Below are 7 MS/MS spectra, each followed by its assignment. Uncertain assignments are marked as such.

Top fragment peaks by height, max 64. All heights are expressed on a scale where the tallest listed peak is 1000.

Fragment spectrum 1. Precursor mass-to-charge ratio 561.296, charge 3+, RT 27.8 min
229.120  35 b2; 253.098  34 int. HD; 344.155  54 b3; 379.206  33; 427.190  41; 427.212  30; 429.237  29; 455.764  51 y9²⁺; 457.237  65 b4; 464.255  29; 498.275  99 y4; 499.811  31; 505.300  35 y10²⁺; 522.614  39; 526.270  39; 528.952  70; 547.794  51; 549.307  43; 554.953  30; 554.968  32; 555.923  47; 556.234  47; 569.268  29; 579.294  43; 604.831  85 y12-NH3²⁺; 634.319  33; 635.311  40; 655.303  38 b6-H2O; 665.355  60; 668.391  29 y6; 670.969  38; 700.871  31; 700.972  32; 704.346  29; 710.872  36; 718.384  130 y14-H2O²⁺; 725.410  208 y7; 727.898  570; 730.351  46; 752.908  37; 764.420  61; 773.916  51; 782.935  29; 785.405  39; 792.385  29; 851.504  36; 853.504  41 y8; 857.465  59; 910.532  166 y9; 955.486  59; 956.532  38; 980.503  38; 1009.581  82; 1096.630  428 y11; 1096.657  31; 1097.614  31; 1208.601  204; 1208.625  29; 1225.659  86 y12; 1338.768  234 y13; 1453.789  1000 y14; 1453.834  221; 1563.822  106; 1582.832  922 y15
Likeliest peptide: VEDLESVGKGAVHDVK (0.99)
Cleavages seen: 11 of 15
Neutral mass: 1680.866 Da

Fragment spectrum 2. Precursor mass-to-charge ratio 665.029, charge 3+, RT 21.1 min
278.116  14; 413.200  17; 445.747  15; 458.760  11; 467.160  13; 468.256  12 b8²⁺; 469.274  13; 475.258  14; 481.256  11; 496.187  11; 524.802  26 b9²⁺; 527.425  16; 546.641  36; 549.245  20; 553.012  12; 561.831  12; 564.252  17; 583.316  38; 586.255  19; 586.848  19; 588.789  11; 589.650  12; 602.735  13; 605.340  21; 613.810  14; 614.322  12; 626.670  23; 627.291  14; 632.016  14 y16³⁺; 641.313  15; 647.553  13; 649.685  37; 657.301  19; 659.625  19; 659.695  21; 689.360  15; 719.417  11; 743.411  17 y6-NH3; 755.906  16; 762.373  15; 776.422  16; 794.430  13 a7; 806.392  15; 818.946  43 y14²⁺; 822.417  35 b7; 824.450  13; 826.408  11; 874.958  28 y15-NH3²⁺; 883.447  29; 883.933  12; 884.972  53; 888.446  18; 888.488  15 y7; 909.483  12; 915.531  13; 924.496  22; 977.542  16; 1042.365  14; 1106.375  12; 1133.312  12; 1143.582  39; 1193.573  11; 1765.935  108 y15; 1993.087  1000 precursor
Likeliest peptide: VKEGDH[Carbamidomethyl]VIIGQC[Carbamidomethyl]RPLSK (0.30); VKEGD[Carbamidomethyl]HVIIGQC[Carbamidomethyl]RPLSK (0.10)
Neutral mass: 1992.065 Da

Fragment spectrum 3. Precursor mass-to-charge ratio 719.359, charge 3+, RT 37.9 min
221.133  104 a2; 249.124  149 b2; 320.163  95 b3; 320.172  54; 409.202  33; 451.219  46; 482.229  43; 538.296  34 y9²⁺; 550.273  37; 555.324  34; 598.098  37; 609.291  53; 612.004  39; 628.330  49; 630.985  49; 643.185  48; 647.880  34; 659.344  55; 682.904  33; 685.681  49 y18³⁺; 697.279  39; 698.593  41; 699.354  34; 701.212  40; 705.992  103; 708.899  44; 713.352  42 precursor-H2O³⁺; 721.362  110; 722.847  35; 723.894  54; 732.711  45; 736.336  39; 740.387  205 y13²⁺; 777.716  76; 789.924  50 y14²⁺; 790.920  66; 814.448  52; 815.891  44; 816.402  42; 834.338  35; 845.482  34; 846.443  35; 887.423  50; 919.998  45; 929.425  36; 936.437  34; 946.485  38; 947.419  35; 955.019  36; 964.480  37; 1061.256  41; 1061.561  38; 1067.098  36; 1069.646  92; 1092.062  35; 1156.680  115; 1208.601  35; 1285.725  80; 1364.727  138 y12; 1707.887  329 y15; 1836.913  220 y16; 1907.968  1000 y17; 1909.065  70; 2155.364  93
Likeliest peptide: TFAEEVN[Deamidated]AAFRDSAEKELK (0.85)
Cleavages seen: 8 of 18
Neutral mass: 2155.055 Da

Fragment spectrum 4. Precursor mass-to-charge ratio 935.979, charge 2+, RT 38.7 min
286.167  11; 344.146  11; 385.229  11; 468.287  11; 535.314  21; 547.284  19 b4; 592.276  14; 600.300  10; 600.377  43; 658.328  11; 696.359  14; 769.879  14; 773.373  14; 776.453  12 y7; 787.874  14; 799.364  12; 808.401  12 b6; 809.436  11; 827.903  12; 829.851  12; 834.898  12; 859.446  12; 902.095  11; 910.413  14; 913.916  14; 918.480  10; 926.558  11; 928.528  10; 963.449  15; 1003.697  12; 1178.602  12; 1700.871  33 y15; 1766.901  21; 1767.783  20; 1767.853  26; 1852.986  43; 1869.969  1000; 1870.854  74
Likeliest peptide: [Carbamidomethyl]-INVYFNEASGGKYVPR (0.35)
Neutral mass: 1869.943 Da

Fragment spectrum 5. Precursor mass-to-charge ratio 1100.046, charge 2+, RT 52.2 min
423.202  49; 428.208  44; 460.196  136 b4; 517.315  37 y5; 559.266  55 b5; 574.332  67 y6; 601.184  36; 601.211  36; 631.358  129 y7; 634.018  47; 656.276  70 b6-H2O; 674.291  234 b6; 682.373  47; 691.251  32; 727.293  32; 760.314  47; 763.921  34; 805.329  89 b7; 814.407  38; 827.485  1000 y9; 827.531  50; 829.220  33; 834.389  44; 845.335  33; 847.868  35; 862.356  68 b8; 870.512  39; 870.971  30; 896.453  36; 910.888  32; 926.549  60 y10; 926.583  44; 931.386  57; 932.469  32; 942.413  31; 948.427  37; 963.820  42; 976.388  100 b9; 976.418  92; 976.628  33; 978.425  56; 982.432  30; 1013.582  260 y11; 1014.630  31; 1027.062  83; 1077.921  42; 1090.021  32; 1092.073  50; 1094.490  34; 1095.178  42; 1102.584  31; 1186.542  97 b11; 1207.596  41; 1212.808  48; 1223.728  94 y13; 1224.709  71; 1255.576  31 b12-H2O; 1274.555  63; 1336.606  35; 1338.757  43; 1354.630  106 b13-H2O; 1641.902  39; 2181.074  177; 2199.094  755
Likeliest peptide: [Carbamidomethyl]-GMDVVDMGNPLSVPVGGATLGR (0.35)
Neutral mass: 2198.077 Da

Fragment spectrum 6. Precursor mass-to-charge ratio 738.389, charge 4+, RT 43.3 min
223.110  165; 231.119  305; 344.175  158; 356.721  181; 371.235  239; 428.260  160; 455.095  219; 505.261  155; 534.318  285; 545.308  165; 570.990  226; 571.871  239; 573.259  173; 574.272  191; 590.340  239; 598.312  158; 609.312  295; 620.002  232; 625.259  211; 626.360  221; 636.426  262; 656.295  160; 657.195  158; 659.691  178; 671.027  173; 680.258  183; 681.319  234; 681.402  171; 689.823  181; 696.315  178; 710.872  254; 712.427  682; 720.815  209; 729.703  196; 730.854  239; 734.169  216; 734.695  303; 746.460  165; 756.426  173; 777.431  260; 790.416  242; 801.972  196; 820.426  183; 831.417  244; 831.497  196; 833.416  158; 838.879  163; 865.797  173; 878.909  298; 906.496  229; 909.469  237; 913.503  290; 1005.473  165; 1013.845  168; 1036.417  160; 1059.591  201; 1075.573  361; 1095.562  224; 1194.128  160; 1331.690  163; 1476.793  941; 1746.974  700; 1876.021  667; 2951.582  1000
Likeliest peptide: no peptide assigned
Neutral mass: 2949.527 Da

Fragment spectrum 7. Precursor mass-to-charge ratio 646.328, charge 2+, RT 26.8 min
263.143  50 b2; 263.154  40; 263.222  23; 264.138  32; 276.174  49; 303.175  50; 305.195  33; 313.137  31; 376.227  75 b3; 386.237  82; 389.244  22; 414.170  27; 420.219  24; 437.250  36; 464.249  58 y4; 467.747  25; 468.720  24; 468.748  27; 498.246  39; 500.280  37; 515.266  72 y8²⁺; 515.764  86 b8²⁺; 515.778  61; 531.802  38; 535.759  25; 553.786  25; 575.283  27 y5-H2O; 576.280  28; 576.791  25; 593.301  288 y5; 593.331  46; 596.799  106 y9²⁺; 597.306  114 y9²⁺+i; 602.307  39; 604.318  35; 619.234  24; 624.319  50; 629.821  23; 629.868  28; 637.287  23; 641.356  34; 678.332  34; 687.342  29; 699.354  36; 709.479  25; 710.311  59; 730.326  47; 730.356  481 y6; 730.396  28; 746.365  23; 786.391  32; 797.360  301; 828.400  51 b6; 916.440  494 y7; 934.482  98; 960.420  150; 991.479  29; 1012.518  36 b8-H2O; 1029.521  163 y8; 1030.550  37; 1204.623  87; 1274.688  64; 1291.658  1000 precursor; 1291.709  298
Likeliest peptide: VYLWHETTRS (0.99)
Cleavages seen: 7 of 9
Neutral mass: 1290.641 Da

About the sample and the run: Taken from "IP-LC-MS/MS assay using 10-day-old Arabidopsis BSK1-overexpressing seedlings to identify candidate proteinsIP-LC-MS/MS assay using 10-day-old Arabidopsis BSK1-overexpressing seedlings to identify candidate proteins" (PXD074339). The analysed material came from Arabidopsis thaliana. Seedling proteins extracted in sucrose/Tris buffer, anti-GFP magnetic bead immunoprecipitation, DTT reduction, iodoacetamide alkylation, trypsin digestion; Easy-nLC 1200 coupled to timsTOF Pro LC-MS/MS. Peptides were produced with trypsin as the protease. The instrument was timsTOF Pro, and the fragmentation method was CID.